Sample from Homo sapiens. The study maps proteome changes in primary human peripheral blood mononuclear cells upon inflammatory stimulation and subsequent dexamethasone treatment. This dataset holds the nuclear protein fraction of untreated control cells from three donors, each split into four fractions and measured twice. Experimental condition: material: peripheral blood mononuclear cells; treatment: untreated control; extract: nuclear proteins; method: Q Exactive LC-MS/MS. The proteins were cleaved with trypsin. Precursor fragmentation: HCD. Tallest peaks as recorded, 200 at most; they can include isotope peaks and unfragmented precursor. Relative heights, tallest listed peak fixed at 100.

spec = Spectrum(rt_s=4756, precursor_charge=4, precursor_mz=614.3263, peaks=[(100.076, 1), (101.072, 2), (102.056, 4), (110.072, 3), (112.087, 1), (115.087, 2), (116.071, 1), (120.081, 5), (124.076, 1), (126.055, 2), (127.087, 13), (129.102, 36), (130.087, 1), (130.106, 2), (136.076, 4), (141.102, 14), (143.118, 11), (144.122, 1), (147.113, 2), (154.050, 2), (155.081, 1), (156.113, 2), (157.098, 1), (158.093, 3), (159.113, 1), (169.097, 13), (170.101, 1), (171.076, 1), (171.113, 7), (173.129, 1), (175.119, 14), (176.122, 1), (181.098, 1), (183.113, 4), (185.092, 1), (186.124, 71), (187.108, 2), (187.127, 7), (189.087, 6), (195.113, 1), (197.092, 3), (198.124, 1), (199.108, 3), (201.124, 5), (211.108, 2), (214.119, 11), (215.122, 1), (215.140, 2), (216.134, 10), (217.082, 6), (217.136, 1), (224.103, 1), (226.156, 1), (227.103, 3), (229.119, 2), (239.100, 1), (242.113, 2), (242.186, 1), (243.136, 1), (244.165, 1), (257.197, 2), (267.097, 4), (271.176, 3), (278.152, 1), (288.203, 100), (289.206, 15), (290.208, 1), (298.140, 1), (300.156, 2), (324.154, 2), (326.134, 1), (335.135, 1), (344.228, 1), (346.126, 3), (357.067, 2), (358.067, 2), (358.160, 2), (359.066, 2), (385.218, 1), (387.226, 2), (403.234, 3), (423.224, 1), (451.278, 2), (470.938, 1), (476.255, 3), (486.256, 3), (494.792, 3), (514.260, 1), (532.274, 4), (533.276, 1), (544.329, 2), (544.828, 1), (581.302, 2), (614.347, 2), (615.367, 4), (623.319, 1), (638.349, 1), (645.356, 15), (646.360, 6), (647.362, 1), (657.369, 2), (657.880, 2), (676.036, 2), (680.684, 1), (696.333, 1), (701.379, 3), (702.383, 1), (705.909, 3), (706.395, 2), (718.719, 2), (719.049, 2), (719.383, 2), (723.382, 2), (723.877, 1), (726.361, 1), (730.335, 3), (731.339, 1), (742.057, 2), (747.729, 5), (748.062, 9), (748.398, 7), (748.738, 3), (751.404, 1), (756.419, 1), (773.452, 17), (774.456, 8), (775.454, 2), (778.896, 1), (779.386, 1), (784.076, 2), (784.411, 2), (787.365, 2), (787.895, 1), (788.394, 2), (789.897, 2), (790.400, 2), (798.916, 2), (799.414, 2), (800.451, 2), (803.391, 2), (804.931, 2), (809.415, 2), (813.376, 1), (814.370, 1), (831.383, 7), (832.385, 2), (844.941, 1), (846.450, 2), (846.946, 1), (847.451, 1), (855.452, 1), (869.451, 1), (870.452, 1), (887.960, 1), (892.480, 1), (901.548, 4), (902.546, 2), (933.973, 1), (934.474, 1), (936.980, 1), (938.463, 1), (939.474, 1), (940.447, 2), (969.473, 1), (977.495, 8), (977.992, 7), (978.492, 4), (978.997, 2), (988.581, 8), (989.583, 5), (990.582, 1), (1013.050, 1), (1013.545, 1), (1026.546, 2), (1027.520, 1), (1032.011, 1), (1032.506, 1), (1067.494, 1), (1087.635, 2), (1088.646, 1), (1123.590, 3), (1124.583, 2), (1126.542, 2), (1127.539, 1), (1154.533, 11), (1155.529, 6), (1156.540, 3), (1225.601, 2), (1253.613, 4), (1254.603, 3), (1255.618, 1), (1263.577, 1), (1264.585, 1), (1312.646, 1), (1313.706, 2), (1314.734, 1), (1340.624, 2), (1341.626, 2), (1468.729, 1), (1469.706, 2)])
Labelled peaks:
y1 +R	175.119
y2 +I	288.203
y3 +D	403.234
y4 +E	532.274
y5 +L	645.356
y6 +K	773.452
y6²⁺	387.226
y7 +K	901.548
y7²⁺	451.278
y8 +S	988.581
y8²⁺	494.792
y9²⁺ +V	544.329
y11²⁺ +PE	657.369
y12²⁺ +P	705.909
y12³⁺	470.938
y13²⁺ +T	756.419
y17²⁺	1013.050
y18³⁺ +E	718.719
y19³⁺ +S	747.729
b2 +NV	214.119
b18²⁺	1026.546
y1-NH3	158.093
y2-NH3	271.176
y3-H2O	385.218
y4-H2O	514.260
b2-NH3	197.092
a2	186.124
int VS-CO	159.113
int VS-H2O	169.097
int TP-CO	171.113
int TP-H2O	181.098
int VS	187.108
int SE-CO	189.087
int PP	195.113
int SK-H2O	198.124
int TP	199.108
int LD-CO	201.124
int EL-CO	215.140
int SK	216.134
int SE	217.082
int PE	227.103
int LD	229.119
int KL	242.186
int EL	243.136
int KK	257.197
int PPE	324.154
int SKK	344.228
int SEE	346.126
int ELD	358.160
int PPEV	423.224
int KLED	486.256
int PPEVSK	638.349
imm. E	102.056
imm. R-NH3	112.087
int VS-H2O 13C	170.101
y1 13C	176.122
a2 13C	187.127
b2 13C	215.122
int SK 13C	217.136
y2 13C	289.206
y2 13C2	290.208
y4 13C	533.276
y9²⁺ 13C	544.828
y5 13C	646.360
y5 13C2	647.362
y18³⁺ 13C	719.049
y18³⁺ 13C2	719.383
y19³⁺ 13C	748.062
y19³⁺ 13C2	748.398
y19³⁺ 13C3	748.738
y6 13C	774.456
y6 13C2	775.454
y7 13C	902.546
y8 13C	989.583
y8 13C2	990.582
y17²⁺ 13C	1013.545
Peptide: NVSEELDRTPPEVSKKLEDIR [99%]
PTMs: none
Formula: C104H176N30O38
Precursor error: -0.0 ppm
From protein: Splicing factor 3B subunit 3 (SF3B3, Q15393)
Residues: 1192-1212
Organism: Homo sapiens
Neutral mass: 2453.276 Da
Order not fixed by the main ion series: N1-V2, E5-R8, P11-E12